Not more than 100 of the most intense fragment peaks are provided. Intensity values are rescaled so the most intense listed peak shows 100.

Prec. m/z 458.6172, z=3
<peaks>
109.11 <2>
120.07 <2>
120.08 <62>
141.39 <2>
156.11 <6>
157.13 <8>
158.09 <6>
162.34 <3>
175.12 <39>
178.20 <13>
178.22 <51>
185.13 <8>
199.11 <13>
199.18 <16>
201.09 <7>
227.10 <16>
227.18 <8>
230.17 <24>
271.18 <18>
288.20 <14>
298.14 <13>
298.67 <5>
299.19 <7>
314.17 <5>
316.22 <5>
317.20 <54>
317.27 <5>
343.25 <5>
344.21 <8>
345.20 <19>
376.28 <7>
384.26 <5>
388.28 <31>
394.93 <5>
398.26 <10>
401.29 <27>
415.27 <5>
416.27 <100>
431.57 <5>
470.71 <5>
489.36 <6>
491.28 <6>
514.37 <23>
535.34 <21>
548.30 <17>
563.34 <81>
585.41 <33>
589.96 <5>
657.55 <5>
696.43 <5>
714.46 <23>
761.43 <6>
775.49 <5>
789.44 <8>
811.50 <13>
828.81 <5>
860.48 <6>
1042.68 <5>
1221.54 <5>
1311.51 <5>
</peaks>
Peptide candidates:
1) (tmt)-SVFPEAIIIR - confident, 99%
Mods: a TMT 6/10/11-plex tag on the N-terminus; Elemental formula: C62[13C]4H109N14[15N]O16; Calculated monoisotopic mass: 1372.8281 Da; Explained intensity: 74%; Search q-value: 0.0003; Protein: NADH dehydrogenase [ubiquinone] 1 alpha subcomplex subunit 9, mitochondrial (Ndufa9, Q9DC69); Species: Mus musculus
Fragment assignments: 120.08 [immonium F], 157.13 [internal AI-28], 158.09 [y1-17], 175.12 [y1], 185.13 [internal AI], 199.11 [internal PE-28], 199.18 [internal II-28], 201.09 [internal EA], 227.10 [internal PE], 227.18 [internal II], 230.17 [tag ion], 271.18 [y2-17], 288.20 [y2], 298.14 [internal PEA], 314.17 [internal EAI], 317.20 [b1], 384.26 [y3-17], 388.28 [a2], 398.26 [b2-18], 401.29 [y3], 416.27 [b2], 514.37 [y4], 535.34 [a3], 563.34 [b3], 585.41 [y5], 696.43 [y6-18], 714.46 [y6], 789.44 [b5], 811.50 [y7]

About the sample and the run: Taxonomy: Mus musculus. The sample: run type: fraction series; material: soleus muscle. Digestion was done with trypsin. Fragment spectra were generated by HCD and measured on LTQ Orbitrap Elite.